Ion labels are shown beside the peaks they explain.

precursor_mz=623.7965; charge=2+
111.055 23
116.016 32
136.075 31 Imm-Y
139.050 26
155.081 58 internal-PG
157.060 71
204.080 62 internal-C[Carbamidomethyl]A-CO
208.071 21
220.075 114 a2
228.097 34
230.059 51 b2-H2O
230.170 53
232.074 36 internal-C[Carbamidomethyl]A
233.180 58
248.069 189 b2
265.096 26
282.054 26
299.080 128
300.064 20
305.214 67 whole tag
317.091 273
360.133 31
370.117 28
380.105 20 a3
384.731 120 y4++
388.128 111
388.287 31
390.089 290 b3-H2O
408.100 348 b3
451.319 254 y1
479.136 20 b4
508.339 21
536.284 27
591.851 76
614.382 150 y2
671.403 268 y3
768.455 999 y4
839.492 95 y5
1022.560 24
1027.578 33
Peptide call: C[Carbamidomethyl]SC[Carbamidomethyl]APGYK[TMTpro], probability 99%
Modified residues: carbamidomethylation on C1, carbamidomethylation on C3 and a TMTpro tag on K8
Elemental formula: C46[13C]7H84N12[15N]2O16S2
Theoretical neutral mass: 1245.5807 Da
Explained intensity: 73%
From protein: Vitamin K-dependent protein C (PROC, P04070)
Location: 160-167
Residues whose order the peaks leave open: C1-S2

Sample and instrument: The sample was obtained from Homo sapiens. Protein cleavage by trypsin. The spectra come from Orbitrap Exploris 480, and fragmentation was by HCD.